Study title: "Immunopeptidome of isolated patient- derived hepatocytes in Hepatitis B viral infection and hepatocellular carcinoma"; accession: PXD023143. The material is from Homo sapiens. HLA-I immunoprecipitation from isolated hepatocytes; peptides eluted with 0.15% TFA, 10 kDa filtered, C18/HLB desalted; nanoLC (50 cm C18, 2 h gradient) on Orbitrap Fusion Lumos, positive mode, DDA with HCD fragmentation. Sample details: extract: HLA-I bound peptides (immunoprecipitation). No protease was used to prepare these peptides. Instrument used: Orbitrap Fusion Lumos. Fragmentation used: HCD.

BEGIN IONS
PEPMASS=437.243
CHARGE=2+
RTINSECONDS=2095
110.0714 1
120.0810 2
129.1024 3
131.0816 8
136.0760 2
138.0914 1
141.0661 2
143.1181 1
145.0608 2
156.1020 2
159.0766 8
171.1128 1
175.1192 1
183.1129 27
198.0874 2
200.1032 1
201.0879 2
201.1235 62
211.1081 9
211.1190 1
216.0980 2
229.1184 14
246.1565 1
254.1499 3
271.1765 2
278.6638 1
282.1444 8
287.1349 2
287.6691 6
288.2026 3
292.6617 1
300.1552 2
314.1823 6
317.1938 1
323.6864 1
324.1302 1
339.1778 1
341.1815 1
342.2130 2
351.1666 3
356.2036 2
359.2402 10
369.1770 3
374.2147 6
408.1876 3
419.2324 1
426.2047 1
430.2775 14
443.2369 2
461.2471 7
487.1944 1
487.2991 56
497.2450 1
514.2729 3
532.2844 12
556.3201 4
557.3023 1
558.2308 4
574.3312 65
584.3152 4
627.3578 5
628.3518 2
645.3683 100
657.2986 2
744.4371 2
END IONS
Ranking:
- EVASGAARI	almost certain
Modifications: none; Chemical formula: C36H64N12O13; Backbone bonds with an ion: 7 of 8; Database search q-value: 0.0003; Neutral mass: 872.471 Da; Order not fixed by the main ion series: R8-I9
Fragment annotation:
ion	m/z
internal AS-CO	131.0816
internal AS-H2O	141.0661
internal VA-CO	143.1181
internal SG	145.0608
internal AS	159.0766
internal VA	171.1128
internal ASG-H2O	198.0874
internal GAA	200.1032
a2	201.1235
b2-H2O	211.1081
internal ASG	216.0980
b2	229.1184
y2-NH3	271.1765
y6-H2O(2+)	278.6638
b3-H2O	282.1444
internal ASGA	287.1349
y6(2+)	287.6691
y2	288.2026
b3	300.1552
y7-H2O(2+)	314.1823
y3-NH3	342.2130
internal GAAR	356.2036
y3	359.2402
b4-H2O	369.1770
y4	430.2775
y5	487.2991
y6-H2O	556.3201
y6-NH3	557.3023
y6	574.3312
y7-H2O	627.3578
y7	645.3683
y8	744.4371